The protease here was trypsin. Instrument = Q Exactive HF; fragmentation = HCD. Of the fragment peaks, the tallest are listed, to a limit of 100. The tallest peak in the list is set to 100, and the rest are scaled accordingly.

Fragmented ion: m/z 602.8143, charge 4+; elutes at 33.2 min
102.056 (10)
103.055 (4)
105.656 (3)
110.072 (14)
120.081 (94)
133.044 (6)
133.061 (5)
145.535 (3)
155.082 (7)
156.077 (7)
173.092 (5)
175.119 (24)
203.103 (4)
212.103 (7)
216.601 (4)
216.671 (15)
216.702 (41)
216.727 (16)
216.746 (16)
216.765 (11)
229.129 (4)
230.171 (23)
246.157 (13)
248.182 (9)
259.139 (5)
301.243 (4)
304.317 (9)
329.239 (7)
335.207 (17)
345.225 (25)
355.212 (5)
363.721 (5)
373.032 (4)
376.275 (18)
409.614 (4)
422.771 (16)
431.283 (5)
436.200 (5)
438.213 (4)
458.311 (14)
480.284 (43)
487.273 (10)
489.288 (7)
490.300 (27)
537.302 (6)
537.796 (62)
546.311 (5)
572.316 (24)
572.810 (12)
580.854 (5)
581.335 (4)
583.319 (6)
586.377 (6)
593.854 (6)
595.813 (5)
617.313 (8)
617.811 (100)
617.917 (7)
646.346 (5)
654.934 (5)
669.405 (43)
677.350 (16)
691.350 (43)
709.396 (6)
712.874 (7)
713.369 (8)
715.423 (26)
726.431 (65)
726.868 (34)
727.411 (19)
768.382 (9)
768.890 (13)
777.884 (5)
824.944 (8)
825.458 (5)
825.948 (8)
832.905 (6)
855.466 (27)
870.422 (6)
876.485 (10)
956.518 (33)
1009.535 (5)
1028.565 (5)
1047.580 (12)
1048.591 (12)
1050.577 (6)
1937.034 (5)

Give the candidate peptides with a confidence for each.
(+229.16)-AADK(+229.16)DN(+0.98)C(+57.02)FATEGPNLVAR
Confidence in the match: 99%

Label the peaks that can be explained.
{"y1": 175.119, "y2": 246.157, "y3": 345.225, "y4": 458.311, "y6": 669.405, "y6^2": 335.207, "y7": 726.431, "y7^2": 363.721, "y8": 855.466, "y9": 956.518, "b3": 487.273, "b4^2": 422.771, "b5^2": 480.284, "b6^2": 537.796, "b7^2": 617.811, "b8^2": 691.350, "b9^2": 726.868, "b12^2": 870.422, "y2-NH3": 229.129, "y7-NH3": 709.396, "y10-H2O": 1009.535, "b10-H2O^2": 768.382, "b11-H2O^2": 832.905, "int(GP)": 155.082, "int(AT)": 173.092, "int(PN)": 212.103, "Imm-E": 102.056, "Imm-F": 120.081, "Imm-C(cam)": 133.044, "cleaved tag": 230.171, "b10-H2O^2 M+1": 768.890}

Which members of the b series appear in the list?
b3, b4, b5, b6, b7, b8, b9 and b12.